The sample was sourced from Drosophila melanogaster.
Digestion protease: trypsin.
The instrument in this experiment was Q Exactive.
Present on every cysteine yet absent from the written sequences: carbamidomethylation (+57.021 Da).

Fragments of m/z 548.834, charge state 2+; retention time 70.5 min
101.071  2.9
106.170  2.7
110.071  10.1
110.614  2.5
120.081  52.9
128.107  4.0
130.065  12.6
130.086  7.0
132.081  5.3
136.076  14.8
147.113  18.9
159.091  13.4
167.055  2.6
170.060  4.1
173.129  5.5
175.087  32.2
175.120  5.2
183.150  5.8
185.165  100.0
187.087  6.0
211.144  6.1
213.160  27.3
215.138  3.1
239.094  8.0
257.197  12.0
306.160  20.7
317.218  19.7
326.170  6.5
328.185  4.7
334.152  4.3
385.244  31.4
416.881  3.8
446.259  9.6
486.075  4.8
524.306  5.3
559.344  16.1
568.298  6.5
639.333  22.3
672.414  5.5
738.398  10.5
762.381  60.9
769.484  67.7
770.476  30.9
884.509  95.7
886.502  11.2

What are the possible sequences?
LVDPLLEAVK - high, 99%

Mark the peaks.
185.165	a2
884.509	y8
769.484	y7
385.244	y7++
213.160	b2
317.218	y3
147.113	y1
559.344	y5
446.259	y4
130.086	y1-NH3
326.170	internal DPL
211.144	internal PL
183.150	internal PL-CO
524.306	internal PLLEA
328.185	b3